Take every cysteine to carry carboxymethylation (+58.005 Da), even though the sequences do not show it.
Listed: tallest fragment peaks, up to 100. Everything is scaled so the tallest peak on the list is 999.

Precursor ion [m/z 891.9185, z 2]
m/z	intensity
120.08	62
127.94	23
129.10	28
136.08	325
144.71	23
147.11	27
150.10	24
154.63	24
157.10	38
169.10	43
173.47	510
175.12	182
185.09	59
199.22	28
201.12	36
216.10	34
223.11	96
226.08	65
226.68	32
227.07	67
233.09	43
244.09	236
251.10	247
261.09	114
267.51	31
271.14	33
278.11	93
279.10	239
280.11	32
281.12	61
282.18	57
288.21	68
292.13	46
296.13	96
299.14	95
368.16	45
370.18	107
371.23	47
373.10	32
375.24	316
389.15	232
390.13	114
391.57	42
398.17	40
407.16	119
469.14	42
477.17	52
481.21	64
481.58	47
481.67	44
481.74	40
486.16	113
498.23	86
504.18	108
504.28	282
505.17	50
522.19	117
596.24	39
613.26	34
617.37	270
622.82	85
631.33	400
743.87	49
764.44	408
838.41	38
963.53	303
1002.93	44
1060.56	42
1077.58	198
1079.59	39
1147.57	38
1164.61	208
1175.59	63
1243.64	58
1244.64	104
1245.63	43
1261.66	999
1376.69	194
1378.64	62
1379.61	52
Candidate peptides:
1. S(+27.99)YQDPSNAQFLESIR 0.55
2. (+27.99)-SYQDPSNAQFLESIR 0.25
Same sequence; the site is what is uncertain.
Explained peaks, taking the likeliest candidate: [(175.12, "y_1"), (288.21, "y_2"), (375.24, "y_3"), (504.28, "y_4"), (617.37, "y_5"), (764.44, "y_6"), (963.53, "y_8"), (1077.58, "y_9"), (1164.61, "y_10"), (1261.66, "y_11"), (631.33, "y_11^2"), (1376.69, "y_12"), (279.10, "b_2"), (407.16, "b_3"), (522.19, "b_4"), (1243.64, "y_11-H2O"), (1244.64, "y_11-NH3"), (622.82, "y_11-NH3^2"), (743.87, "y_13-H2O^2"), (261.09, "b_2-H2O"), (389.15, "b_3-H2O"), (390.13, "b_3-NH3"), (504.18, "b_4-H2O"), (251.10, "a_2"), (157.10, "int PS-CO"), (185.09, "int PS"), (201.12, "int SI"), (216.10, "int QD-CO"), (244.09, "int QD"), (281.12, "int PSN-H2O"), (292.13, "int YQ"), (299.14, "int PSN"), (370.18, "int PSNA"), (498.23, "int PSNAQ"), (120.08, "immonium F"), (136.08, "immonium Y")]

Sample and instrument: The sample was prepared from Homo sapiens. Protease used: trypsin. The instrument used was Orbitrap Fusion.